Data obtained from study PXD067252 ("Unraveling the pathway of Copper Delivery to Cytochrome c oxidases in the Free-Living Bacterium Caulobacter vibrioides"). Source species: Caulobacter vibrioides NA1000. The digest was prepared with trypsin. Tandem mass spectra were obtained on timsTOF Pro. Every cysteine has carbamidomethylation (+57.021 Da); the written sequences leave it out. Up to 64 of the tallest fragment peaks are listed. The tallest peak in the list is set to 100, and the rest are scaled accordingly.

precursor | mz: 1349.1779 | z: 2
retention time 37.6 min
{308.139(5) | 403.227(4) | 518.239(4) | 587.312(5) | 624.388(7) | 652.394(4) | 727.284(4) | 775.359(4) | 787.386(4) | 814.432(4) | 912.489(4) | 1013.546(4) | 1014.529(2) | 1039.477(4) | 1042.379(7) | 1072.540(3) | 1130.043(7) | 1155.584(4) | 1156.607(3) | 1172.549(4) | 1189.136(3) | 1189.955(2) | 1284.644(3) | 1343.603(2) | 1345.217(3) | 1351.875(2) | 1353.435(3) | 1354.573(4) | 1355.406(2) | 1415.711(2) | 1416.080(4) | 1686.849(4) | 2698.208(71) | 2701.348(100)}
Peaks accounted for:
- 403.227: y3
- 775.359: y6
- 1155.584: y10
- 1284.644: y11
- 912.489: b9
- 1013.546: b10
Best match: LIGASAHYVTGDLDEGPIIEQDVER, probability 0.90
Modified residues: none
Elemental formula: C117H185N31O42
Monoisotopic mass: 2696.3293 Da
Mass error: +4.4 ppm
Protein match: Formyltetrahydrofolate deformylase (purU, A0A0H3CE68)
Location: 210-234
Species: Caulobacter vibrioides
Neutral mass: 2696.341 Da